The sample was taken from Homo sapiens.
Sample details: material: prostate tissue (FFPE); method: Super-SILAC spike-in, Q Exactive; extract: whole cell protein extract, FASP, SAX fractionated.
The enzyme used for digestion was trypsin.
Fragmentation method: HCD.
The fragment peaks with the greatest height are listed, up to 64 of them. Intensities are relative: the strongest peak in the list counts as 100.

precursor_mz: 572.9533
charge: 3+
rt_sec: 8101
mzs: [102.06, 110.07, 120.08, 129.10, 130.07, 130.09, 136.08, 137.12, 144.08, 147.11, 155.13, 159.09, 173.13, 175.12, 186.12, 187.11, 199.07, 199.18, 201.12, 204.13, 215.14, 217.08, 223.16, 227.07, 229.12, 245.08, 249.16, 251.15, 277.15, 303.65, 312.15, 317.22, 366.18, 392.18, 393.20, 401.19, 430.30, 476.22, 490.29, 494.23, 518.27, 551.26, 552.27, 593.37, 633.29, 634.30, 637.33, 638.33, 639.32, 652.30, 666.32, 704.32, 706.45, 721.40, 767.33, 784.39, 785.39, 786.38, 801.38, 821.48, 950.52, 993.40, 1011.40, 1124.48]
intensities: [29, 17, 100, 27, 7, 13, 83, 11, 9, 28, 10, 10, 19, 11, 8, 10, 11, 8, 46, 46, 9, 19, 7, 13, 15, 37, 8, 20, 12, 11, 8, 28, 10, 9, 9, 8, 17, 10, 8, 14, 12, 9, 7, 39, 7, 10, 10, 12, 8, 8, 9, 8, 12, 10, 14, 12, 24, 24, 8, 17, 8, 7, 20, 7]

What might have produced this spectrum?
HLN(+0.98)QGTDEDIYLLGK (prob. 0.95)

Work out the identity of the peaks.
* 136.08 = imm. Y
* 204.13 = y2
* 201.12 = int LN(+0.98)-CO
* 593.37 = y5
* 245.08 = int DE
* 102.06 = imm. E
* 317.22 = y3
* 147.11 = y1
* 129.10 = y1-H2O
* 1011.40 = b9
* 251.15 = b2
* 217.08 = int TD
* 110.07 = imm. H
* 430.30 = y4
* 821.48 = y7
* 229.12 = int LN(+0.98)
* 494.23 = b4
* 767.33 = b7
* 227.07 = int DE-H2O
* 130.09 = y1-NH3
* 706.45 = y6
* 277.15 = int IY
* 199.07 = int TD-H2O
* 634.30 = b6-H2O
* 476.22 = b4-H2O
* 366.18 = b3
* 187.11 = y2-NH3
* 392.18 = int DIY
* 551.26 = b5
* 249.16 = int IY-CO
* 186.12 = y2-H2O
* 950.52 = y8
* 652.30 = b6
* 993.40 = b9-H2O
* 1124.48 = b10
* 223.16 = a2

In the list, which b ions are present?
b2, b3, b4, b5, b6, b7, b9 and b10.